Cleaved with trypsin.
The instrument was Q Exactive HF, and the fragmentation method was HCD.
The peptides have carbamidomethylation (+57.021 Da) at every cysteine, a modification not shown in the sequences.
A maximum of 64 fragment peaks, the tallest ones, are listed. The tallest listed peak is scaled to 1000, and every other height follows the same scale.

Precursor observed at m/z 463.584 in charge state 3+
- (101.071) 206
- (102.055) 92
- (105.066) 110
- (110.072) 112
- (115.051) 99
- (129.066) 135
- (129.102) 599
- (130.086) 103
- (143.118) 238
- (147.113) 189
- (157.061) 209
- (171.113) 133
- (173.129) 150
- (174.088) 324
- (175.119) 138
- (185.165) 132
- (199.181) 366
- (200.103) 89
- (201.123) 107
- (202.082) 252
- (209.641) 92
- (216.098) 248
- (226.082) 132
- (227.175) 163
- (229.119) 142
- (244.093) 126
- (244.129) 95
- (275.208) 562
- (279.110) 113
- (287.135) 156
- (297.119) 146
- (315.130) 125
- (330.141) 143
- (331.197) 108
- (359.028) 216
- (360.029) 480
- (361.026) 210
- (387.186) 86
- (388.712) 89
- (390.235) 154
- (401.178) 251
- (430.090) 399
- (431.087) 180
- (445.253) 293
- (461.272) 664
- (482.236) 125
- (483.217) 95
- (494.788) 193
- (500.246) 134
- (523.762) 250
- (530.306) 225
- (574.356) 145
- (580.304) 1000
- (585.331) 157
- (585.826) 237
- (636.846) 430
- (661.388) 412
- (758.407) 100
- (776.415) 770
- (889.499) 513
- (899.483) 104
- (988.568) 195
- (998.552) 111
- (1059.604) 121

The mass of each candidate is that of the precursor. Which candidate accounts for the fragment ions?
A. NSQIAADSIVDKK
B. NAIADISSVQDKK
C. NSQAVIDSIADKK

It is C, NSQAVIDSIADKK. Ion matches (b and y): 7 for A, 3 for B and 19 for C.

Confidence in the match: confident
Marked peaks:
| m/z | ion |
|---|---|
| 101.071 | imm. Q |
| 129.102 | y1-H2O |
| 130.086 | y1-NH3 |
| 143.118 | internal-AV-CO |
| 147.113 | y1 |
| 171.113 | internal-AV |
| 173.129 | internal-SI-CO |
| 174.088 | a2 |
| 200.103 | internal-QA |
| 201.123 | internal-SI |
| 202.082 | b2 |
| 216.098 | internal-SQ |
| 229.119 | internal-ID |
| 244.129 | internal-DK |
| 275.208 | y2 |
| 287.135 | internal-SQA |
| 330.141 | b3 |
| 331.197 | y6(2+) |
| 387.186 | internal-DSIA |
| 388.712 | y7(2+) |
| 390.235 | y3 |
| 401.178 | b4 |
| 445.253 | y8(2+) |
| 461.272 | y4 |
| 482.236 | b5-H2O |
| 483.217 | b5-NH3 |
| 494.788 | y9(2+) |
| 500.246 | b5 |
| 530.306 | y10(2+) |
| 574.356 | y5 |
| 585.331 | y11-H2O(2+) |
| 585.826 | y11-NH3(2+) |
| 661.388 | y6 |
| 758.407 | y7-H2O |
| 776.415 | y7 |
| 889.499 | y8 |
| 988.568 | y9 |
| 1059.604 | y10 |